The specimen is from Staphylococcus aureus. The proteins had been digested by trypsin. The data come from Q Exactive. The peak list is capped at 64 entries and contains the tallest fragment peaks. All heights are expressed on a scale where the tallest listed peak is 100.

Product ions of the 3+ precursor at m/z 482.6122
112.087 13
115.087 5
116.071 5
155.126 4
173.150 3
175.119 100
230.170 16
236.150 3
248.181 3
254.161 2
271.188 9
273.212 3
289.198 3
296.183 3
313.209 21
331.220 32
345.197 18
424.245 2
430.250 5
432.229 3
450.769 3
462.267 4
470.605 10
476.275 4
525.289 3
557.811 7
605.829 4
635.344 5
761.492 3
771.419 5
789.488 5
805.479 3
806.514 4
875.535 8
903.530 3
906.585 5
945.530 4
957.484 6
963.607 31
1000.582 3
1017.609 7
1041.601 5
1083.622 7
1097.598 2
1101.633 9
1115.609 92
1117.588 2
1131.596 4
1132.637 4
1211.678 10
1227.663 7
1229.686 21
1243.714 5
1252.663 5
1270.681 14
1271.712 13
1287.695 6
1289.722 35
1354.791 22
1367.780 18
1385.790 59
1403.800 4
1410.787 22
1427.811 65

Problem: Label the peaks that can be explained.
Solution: imm. R-NH3 (112.087), y1 (175.119), tag ion (230.170), y2-H2O (313.209), y2 (331.220), b1 (345.197), b2 (432.229), y4-H2O (525.289), a3 (761.492), b3 (789.488), a4 (875.535), b4 (903.530), b5 (1000.582), y7-H2O (1083.622), b6-H2O (1097.598), y7 (1101.633), b6 (1115.609), a7 (1243.714), b7 (1271.712)

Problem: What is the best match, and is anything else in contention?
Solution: {"[+229.1629]-DSK[+229.1629]NPDRR": "very high"}

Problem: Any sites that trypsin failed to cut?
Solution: 2 missed, following K3 and R7.

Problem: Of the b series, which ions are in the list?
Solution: b1, b2, b3, b4, b5, b6 and b7.

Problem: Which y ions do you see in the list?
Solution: y1, y2 and y7.